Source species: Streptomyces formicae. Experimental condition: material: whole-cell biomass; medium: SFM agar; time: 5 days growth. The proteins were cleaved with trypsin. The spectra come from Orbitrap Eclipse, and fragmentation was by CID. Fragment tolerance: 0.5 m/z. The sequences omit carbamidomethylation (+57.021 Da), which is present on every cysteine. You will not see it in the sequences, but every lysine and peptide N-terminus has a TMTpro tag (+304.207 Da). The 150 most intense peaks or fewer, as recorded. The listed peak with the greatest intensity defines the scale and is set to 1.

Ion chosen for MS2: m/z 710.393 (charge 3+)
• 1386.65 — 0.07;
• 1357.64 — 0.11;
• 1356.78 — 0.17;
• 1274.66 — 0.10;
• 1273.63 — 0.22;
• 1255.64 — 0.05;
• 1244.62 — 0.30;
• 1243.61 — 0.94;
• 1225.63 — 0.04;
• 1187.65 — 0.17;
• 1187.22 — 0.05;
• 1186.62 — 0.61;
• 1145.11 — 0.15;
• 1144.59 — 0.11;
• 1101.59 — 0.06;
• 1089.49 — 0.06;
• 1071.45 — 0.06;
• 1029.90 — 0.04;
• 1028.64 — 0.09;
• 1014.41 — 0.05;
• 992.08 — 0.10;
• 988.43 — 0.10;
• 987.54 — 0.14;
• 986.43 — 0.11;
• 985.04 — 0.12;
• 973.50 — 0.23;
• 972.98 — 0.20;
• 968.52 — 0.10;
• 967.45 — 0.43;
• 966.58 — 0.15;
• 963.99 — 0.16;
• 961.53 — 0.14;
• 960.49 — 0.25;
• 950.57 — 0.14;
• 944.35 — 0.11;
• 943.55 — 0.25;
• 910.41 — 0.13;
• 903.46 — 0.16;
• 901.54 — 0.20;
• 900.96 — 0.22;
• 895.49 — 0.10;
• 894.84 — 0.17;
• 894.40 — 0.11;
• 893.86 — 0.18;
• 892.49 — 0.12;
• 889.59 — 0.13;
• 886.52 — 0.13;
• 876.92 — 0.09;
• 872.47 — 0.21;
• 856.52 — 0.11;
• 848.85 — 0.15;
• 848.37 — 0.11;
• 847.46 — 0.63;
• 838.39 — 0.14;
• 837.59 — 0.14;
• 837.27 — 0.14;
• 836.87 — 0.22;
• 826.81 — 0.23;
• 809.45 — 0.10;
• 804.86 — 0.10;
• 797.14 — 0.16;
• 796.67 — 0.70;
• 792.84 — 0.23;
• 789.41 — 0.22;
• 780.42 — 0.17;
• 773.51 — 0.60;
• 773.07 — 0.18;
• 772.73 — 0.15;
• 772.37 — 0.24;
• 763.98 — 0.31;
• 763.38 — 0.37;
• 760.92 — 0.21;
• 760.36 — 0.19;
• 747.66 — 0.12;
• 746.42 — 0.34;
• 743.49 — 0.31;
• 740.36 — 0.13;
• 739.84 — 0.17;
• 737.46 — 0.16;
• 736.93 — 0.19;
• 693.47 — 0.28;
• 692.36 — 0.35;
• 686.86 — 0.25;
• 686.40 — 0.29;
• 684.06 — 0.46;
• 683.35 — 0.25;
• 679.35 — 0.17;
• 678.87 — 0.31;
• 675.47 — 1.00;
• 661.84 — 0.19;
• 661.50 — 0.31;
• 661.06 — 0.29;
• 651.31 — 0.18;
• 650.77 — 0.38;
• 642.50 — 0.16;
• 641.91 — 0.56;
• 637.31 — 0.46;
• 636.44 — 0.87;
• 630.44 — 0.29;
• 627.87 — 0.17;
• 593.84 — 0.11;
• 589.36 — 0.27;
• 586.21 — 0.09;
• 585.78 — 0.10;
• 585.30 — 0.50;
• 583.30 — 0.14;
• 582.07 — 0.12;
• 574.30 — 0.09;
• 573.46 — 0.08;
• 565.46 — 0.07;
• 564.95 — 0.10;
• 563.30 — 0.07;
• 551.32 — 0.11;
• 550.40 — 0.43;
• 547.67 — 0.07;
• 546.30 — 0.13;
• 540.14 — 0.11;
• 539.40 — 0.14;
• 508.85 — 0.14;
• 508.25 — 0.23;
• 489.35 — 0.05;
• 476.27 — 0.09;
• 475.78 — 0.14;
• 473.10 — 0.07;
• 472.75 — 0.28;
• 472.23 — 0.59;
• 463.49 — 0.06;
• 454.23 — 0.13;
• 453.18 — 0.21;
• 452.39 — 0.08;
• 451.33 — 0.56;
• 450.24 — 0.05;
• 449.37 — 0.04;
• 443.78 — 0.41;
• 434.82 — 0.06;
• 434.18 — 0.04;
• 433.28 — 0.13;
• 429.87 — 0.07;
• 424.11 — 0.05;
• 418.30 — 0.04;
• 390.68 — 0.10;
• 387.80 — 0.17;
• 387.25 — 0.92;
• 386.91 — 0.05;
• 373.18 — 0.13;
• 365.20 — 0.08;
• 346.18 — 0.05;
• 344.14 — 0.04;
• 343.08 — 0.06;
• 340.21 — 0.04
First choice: LAFHLGPEITAELSGNR
Confidence: 99%
Modifications: only the fixed ones | Molecular formula: C89[13C]7H154N24[15N]2O28 | Share of listed intensity explained: 36% | Bond coverage: 14 of 16 | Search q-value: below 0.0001 | Precursor neutral mass: 2128.157 Da | Residues whose order the peaks leave open: G15-R17
Labelled peaks: 346.18 = y3 | 433.28 = y4 | 546.30 = y5 | 675.47 = y6 | 746.42 = y7 | 847.46 = y8 | 424.11 = y8 2+ | 960.49 = y9 | 1089.49 = y10 | 1186.62 = y11 | 593.84 = y11 2+ | 1243.61 = y12 | 1356.78 = y13 | 678.87 = y13 2+ | 547.67 = y15 3+ | 856.52 = y16 2+ | 418.30 = b1 | 489.35 = b2 | 636.44 = b3 | 773.51 = b4 | 387.25 = b4 2+ | 886.52 = b5 | 443.78 = b5 2+ | 585.30 = b8 2+ | 641.91 = b9 2+ | 692.36 = b10 2+ | 892.49 = b14 2+ | 1225.63 = y12-H2O | 943.55 = b6 or y9-NH3 | 434.18 = y4 13C | 637.31 = b3 13C | 848.37 = y8 13C | 961.53 = y9 13C | 1244.62 = y12 13C | 1357.64 = y13 13C